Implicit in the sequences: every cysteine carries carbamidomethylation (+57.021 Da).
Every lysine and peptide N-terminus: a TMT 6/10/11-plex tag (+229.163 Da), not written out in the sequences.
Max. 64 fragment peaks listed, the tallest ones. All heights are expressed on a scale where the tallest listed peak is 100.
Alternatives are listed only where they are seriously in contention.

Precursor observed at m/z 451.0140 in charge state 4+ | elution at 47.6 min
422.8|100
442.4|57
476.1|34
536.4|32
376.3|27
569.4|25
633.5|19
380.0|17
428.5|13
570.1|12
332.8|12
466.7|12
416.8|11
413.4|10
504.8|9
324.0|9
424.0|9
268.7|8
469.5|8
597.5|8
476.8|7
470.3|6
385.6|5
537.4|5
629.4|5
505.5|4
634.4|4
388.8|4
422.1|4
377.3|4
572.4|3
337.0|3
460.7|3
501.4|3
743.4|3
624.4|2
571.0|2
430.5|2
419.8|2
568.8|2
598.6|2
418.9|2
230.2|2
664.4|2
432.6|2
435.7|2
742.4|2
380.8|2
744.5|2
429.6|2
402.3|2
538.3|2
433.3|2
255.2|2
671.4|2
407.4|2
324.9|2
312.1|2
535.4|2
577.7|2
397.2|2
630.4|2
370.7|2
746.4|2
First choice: KHGGVAEQCK
Probability: 95%
Calculated mass: 1800.0285 Da; Share of listed intensity explained: 55%; Bonds covered: 5 of 9; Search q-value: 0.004; Residues the ladder does not order: K1-V5
Identified fragments:
422.8|100 (b8^3)
442.4|57 (unassigned)
476.1|34 (b9^3)
536.4|32 (y2)
376.3|27 (y1)
569.4|25 (b7^2)
633.5|19 (b8^2)
380.0|17 (b7^3)
428.5|13 (unassigned)
570.1|12 (unassigned)
332.8|12 (y3^2)
466.7|12 (unassigned)
416.8|11 (unassigned)
413.4|10 (unassigned)
504.8|9 (b6^2)
324.0|9 (unassigned)
424.0|9 (unassigned)
268.7|8 (y2^2)
469.5|8 (b5^2)
597.5|8 (unassigned)
476.8|7 (unassigned)
470.3|6 (unassigned)
385.6|5 (unassigned)
537.4|5 (y2 iso1)
629.4|5 (unassigned)
505.5|4 (unassigned)
634.4|4 (unassigned)
388.8|4 (unassigned)
422.1|4 (unassigned)
377.3|4 (y1 iso1)
572.4|3 (unassigned)
337.0|3 (unassigned)
460.7|3 (unassigned)
501.4|3 (unassigned)
743.4|3 (unassigned)
624.4|2 (unassigned)
571.0|2 (unassigned)
430.5|2 (unassigned)
419.8|2 (unassigned)
568.8|2 (unassigned)
598.6|2 (unassigned)
418.9|2 (unassigned)
230.2|2 (unassigned)
664.4|2 (y3)
432.6|2 (unassigned)
435.7|2 (unassigned)
742.4|2 (unassigned)
380.8|2 (unassigned)
744.5|2 (unassigned)
429.6|2 (unassigned)
402.3|2 (unassigned)
538.3|2 (unassigned)
433.3|2 (unassigned)
255.2|2 (unassigned)
671.4|2 (unassigned)
407.4|2 (unassigned)
324.9|2 (unassigned)
312.1|2 (unassigned)
535.4|2 (unassigned)
577.7|2 (unassigned)
397.2|2 (unassigned)
630.4|2 (unassigned)
370.7|2 (unassigned)
746.4|2 (unassigned)

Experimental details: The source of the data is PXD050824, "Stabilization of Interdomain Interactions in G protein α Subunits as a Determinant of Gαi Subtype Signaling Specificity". The sample comes from Homo sapiens. The peptides come from proteins digested with trypsin. Spectra were acquired by CID fragmentation; the instrument was Orbitrap Fusion. Low-resolution MS/MS; allow 0.5 m/z on fragment masses.